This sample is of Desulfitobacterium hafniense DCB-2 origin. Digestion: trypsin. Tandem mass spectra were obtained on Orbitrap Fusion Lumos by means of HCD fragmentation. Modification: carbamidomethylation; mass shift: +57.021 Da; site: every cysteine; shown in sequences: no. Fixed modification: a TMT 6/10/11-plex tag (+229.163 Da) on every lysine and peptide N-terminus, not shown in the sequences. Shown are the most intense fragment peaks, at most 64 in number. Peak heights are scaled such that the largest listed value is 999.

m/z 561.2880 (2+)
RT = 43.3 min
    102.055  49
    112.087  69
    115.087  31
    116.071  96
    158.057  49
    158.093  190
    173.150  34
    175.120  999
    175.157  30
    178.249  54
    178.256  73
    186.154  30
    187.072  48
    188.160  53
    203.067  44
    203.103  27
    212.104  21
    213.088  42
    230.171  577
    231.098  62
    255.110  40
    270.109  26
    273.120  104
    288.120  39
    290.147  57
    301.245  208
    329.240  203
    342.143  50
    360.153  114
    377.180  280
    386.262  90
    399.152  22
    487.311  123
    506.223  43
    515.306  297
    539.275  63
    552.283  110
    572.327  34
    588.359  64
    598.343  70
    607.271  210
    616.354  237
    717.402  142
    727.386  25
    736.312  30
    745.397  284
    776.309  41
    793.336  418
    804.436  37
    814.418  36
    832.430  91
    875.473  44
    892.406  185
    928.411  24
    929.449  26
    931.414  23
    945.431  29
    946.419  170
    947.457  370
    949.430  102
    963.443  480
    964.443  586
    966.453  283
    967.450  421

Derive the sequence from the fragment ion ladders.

Precursor (2+) at m/z 561.2880: neutral mass 1120.561 Da.

We read the y series from the C-terminus, starting from water plus a proton (19.018):
y1 175.120: +156.102 = R
y2 290.147: +115.027 = D
y3 377.180: +87.033 = S
y4 506.223: +129.043 = E
y5 607.271: +101.048 = T
y6 736.312: +129.041 = E
y7 793.336: +57.024 = G
Spacing between the final y ion and MH+: 328.23 = V with the terminal +229.16

From a start of one proton (1.007), the b ions read from the N-terminal end:
b1 329.240: +328.233 = V with the terminal +229.16
b2 386.262: +57.022 = G
b3 515.306: +129.044 = E
b4 616.354: +101.048 = T
b5 745.397: +129.043 = E
b6 832.430: +87.033 = S
b7 947.457: +115.027 = D
Remainder from the last b ion to MH+ minus water: 156.10 = R

Record: peptide VGETESDR, matched; mass 1120.556 Da, calculated.

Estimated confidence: firm
Peak identities:
E immonium	102.055
R-NH3 immonium	112.087
y_1-NH3+	158.093
y_1+	175.120
internal GE	187.072
internal SD	203.067
internal ET-CO	203.103
internal ET-H2O	213.088
cleaved tag	230.171
internal ET	231.098
internal GET-H2O	270.109
y_2-NH3+	273.120
internal GET	288.120
y_2+	290.147
a_1+	301.245
b_1+	329.240
y_3-NH3+	360.153
y_3+	377.180
b_2+	386.262
a_3+	487.311
y_4+	506.223
b_3+	515.306
parent-H2O++	552.283
a_4+	588.359
b_4-H2O+	598.343
y_5+	607.271
b_4+	616.354
a_5+	717.402
b_5-H2O+	727.386
y_6+	736.312
b_5+	745.397
y_7-NH3+	776.309
y_7+	793.336
a_6+	804.436
b_6-H2O+	814.418
b_6+	832.430
b_7-H2O+	929.449
b_7+	947.457